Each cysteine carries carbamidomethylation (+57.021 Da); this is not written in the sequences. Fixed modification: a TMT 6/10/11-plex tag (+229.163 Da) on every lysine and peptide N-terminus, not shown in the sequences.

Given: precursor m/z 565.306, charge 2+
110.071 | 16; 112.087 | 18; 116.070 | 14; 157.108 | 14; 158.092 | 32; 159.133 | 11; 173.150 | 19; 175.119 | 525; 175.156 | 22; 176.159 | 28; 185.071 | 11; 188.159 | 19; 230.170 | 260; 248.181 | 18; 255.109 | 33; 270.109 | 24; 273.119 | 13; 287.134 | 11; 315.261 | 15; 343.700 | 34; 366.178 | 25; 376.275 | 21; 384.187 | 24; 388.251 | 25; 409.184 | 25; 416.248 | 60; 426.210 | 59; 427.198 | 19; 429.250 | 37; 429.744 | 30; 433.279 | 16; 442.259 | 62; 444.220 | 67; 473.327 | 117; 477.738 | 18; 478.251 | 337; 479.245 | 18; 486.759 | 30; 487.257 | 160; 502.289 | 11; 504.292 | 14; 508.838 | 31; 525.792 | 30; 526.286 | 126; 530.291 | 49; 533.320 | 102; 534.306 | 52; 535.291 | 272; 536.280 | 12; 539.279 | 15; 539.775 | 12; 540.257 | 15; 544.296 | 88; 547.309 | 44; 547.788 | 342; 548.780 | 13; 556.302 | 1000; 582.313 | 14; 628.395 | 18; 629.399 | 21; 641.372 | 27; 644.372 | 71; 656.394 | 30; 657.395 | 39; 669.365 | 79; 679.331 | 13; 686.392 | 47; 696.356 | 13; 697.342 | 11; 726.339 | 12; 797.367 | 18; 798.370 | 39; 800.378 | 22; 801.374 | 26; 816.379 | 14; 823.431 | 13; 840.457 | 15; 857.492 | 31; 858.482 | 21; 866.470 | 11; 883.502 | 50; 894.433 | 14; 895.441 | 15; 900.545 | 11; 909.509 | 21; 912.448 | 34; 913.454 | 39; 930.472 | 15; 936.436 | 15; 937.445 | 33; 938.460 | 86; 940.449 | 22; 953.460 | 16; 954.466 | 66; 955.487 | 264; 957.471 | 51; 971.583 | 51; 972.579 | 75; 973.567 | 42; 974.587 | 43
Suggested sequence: WNRPGDR (prob. 0.75)
Ion assignments:
* 556.30 = precursor-H2O++
* 175.12 = y1
* 478.25 = b6++
* 955.49 = b6
* 230.17 = cleaved tag
* 938.46 = b6-NH3
* 669.37 = b3-NH3
* 444.22 = y4
* 416.25 = b1
* 426.21 = y4-H2O
* 530.29 = b2
* 686.39 = b3
* 158.09 = y1-NH3
* 388.25 = a1
* 270.11 = int PGD
* 427.20 = y4-NH3
* 112.09 = imm(R-NH3)
* 840.46 = b5
* 157.11 = y1-H2O
* 582.31 = y5-H2O
* 273.12 = y2-NH3
* 696.36 = y6-H2O
* 823.43 = b5-NH3
* 697.34 = y6-NH3

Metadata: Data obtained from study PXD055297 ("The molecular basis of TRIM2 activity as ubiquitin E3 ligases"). Organisms in this study: Homo sapiens and Mus musculus. Experimental condition: method: TMT isobaric labelling, high pH reversed-phase fractionation, nanoLC-MS/MS DDA; fraction: fraction 10. Enzymatic digestion was performed using trypsin. Fragmentation used: HCD.